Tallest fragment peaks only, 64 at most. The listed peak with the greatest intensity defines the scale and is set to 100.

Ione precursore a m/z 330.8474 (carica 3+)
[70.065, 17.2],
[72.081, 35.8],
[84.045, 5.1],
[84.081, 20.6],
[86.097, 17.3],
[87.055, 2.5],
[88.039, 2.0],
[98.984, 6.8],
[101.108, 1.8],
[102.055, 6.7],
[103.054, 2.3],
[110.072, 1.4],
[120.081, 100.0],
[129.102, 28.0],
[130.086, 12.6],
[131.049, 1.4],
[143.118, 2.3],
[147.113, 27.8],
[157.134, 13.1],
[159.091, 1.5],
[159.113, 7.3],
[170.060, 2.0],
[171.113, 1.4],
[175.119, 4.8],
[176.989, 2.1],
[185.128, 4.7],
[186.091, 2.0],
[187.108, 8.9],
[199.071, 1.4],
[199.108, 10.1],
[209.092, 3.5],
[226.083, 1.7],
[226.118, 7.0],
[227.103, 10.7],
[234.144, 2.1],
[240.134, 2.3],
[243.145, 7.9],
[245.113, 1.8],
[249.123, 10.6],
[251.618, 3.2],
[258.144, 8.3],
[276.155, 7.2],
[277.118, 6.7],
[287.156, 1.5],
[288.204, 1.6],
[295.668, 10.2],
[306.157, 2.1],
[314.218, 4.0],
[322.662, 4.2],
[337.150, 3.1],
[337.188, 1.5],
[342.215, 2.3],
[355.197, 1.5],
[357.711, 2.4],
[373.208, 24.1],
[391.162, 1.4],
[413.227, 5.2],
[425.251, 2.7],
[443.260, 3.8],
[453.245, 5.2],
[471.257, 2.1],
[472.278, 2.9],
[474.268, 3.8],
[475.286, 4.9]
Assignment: FELDIEPK
Match confidence: 0.20
Next best: FELDIPEK - 0.20
The peaks leave doubt about the order of one residue pair.
Neutral mass: 989.520 Da
Peak labels, taking the likeliest candidate: {"immonium P": 70.065, "immonium E-H2O": 84.045, "immonium K-NH3": 84.081, "immonium L/I": 86.097, "immonium D": 88.039, "immonium K": 101.108, "immonium E": 102.055, "immonium F": 120.081, "y_1-H2O": 129.102, "y_1-NH3": 130.086, "y_1": 147.113, "y_3++": 187.108, "internal EP-CO": 199.108, "internal EP-H2O": 209.092, "internal EP": 227.103, "a_2": 249.123, "b_2": 277.118, "y_3-H2O": 355.197, "y_3": 373.208}

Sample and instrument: The sample is from Mus musculus. Proteins were proteolysed with trypsin. Instrument: Q Exactive, HCD.